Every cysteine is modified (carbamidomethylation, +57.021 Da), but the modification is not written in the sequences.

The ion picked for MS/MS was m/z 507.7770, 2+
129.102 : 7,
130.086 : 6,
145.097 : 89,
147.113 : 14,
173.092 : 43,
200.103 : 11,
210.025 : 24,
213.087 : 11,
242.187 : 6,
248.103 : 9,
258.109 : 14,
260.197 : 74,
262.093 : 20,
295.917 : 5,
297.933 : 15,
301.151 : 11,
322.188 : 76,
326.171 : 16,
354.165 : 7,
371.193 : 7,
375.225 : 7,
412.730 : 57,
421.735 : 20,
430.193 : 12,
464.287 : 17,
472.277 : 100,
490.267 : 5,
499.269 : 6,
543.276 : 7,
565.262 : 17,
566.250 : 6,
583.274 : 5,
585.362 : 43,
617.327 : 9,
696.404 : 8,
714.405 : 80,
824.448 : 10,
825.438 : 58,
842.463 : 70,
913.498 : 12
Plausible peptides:
* TAQELPDLK (99%)
Mods: none
Elemental formula: C44H75N11O16
Cleavages seen: 8 of 8
Protein: Uncharacterized protein (cbdbA1320, A0A916KN05)
Species: Dehalococcoides mccartyi
Neutral mass: 1013.539 Da
Peaks accounted for: 129.102 -> y1-H2O, 130.086 -> y1-NH3, 145.097 -> a2, 147.113 -> y1, 173.092 -> b2, 200.103 -> internal AQ, 213.087 -> internal PD, 242.187 -> y2-H2O, 258.109 -> internal QE, 260.197 -> y2, 301.151 -> b3, 326.171 -> internal LPD, 371.193 -> internal QEL, 375.225 -> y3, 412.730 -> y7-H2O++, 421.735 -> y7++, 430.193 -> b4, 472.277 -> y4, 499.269 -> prec-NH3++, 543.276 -> b5, 585.362 -> y5, 714.405 -> y6, 824.448 -> y7-H2O, 825.438 -> y7-NH3, 842.463 -> y7, 913.498 -> y8

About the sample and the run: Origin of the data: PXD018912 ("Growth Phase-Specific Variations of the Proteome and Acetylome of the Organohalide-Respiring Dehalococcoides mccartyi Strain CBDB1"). The sample was sourced from Dehalococcoides mccartyi CBDB1. The sample: strain: CBDB1; material: cells; medium: carbonate-buffered synthetic medium with acetate, hydrogen and 1,2,3-trichlorobenzene. Proteolysis was carried out with trypsin.